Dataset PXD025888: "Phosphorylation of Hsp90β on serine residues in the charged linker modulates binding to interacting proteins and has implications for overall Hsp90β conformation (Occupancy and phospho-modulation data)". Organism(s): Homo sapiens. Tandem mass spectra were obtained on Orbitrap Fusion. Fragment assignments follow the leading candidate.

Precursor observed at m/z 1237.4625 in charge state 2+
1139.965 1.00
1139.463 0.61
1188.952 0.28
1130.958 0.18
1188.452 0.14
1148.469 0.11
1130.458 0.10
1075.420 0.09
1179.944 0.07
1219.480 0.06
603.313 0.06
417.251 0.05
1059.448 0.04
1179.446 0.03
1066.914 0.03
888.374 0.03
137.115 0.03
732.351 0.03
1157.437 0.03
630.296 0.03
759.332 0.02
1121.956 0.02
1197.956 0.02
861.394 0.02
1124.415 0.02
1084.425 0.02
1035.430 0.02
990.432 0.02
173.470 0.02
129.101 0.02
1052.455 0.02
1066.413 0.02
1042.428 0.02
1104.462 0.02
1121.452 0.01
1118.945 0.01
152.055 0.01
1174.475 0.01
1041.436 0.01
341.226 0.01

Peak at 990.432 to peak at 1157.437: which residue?
It works out to 167.005, which fits serine (S) with phosphorylation (residue mass 166.998).

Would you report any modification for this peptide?
Yes. What should be reported: carbamidomethylation on C4, phosphorylation on S9 and phosphorylation on S11.

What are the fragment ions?
417.25 y4, 603.31 y6, 732.35 y7, 861.39 y8, 990.43 y9, 1157.44 y10, 341.23 b3, 630.30 b5, 759.33 b6, 888.37 b7, 1035.43 b8, 129.10 y1-H2O, 1059.45 y10-H3PO4, 1174.48 y11-H3PO4, 1104.46 b9-H3PO4, 1219.48 b10-H3PO4, 1188.45 prec-H3PO4++, 1188.95 prec-H3PO4++ isotope

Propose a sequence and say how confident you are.
1. RIAC(cam)EEEFS(ph)DS(ph)EEEGEGGRK [almost certain]

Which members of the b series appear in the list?
b3, b5, b6, b7 and b8.

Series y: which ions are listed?
y4, y6, y7, y8, y9 and y10.